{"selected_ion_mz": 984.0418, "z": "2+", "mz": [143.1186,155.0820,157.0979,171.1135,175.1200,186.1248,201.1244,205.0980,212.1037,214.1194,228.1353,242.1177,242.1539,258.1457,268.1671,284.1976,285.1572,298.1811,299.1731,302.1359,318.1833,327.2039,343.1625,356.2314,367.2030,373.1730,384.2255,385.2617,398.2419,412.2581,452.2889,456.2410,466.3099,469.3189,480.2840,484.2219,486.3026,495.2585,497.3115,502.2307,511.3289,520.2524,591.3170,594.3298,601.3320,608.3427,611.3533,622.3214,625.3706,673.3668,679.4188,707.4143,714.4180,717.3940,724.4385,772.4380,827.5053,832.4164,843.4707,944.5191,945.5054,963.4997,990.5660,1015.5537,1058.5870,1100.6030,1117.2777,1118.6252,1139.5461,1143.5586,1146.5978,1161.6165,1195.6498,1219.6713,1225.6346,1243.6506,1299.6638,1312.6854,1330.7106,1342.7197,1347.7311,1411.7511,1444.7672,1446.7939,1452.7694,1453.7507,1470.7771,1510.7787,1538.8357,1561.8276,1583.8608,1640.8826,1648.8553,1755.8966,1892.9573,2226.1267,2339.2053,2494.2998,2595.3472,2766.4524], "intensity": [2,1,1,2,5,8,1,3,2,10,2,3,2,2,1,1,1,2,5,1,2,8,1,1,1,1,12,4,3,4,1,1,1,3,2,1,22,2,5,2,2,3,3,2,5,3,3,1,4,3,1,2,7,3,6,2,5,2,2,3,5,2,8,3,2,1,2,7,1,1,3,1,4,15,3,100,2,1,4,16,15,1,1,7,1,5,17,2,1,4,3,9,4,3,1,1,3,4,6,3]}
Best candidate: NVLGIQVPMATAVADVAAAR
Est. probability: 99%
Molecular formula: C85H147N25O26S | Calculated monoisotopic mass: 1966.0670 Da | Precursor error: +1.0 ppm | Intensity explained: 55% | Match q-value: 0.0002 | Source protein: Oxidoreductase (SRIMR7_22680, A0ABY3Z624) | Residues: 226-245 | Organism: Streptomyces rimosus | Observed mass: 1966.069 Da
Peak assignments: 1243.6506 is y13 | 1470.7771 is y15 | 1342.7197 is y14 | 384.2255 is b4 | 214.1194 is b2 | 1640.8826 is y17 | 186.1248 is a2 | 327.2039 is b3 | 724.4385 is b7 | 497.3115 is b5 | 175.1200 is y1 | 299.1731 is internal GIQ | 1453.7507 is y15-NH3 | 625.3706 is b6 | 412.2581 is internal LGIQ | 1195.6498 is b12 | 944.5191 is y10 | 1015.5537 is y11 | 1225.6346 is y13-H2O | 608.3427 is b6-NH3 | 398.2419 is internal GIQV | 673.3668 is y7 | 1583.8608 is y16 | 1146.5978 is y12 | 843.4707 is y9 | 707.4143 is b7-NH3 | 171.1135 is internal LG | 228.1353 is internal QV | 772.4380 is y8 | 480.2840 is b5-NH3 | 143.1186 is internal LG-CO | 284.1976 is internal LGI | 367.2030 is b4-NH3 | 356.2314 is a4 | 1452.7694 is y15-H2O

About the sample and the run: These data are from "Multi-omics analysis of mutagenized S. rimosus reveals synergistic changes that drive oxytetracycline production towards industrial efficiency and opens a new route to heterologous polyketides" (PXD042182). The sample is from Streptomyces rimosus subsp. rimosus. The proteins underwent trypsin digestion. Analysis was carried out on Q Exactive HF. Where isotope peaks gave a fragment's charge, it was converted to its singly charged m/z.